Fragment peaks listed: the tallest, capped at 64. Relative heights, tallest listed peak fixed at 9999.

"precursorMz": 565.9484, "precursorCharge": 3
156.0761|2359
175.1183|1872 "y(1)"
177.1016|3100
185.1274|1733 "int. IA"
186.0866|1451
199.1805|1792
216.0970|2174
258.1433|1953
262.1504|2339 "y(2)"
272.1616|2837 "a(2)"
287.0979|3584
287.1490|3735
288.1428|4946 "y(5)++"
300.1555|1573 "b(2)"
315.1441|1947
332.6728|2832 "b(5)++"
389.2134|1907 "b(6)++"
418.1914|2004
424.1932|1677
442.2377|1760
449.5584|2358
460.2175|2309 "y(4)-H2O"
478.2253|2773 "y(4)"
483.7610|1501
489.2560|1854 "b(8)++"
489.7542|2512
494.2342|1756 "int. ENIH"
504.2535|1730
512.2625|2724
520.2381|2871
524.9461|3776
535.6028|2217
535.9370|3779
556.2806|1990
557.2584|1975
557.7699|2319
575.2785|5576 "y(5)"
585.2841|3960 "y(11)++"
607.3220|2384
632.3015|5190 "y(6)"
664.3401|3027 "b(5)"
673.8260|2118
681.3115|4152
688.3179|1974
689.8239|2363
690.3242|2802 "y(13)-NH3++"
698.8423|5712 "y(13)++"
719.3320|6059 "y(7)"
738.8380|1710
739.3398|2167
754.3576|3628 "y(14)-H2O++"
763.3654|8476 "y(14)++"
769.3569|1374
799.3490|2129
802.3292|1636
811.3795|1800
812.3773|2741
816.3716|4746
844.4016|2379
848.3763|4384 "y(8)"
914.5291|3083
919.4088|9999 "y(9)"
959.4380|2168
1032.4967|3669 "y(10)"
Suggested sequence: [+57.0215]-LENIHIAESGPSESR
ID confidence: moderate
Other possibilities: LE[+57.0215]NIHIAESGPSESR (very low)
Observed mass: 1694.823 Da

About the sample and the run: Sample: Arabidopsis thaliana. Enzymatic digestion was performed using trypsin.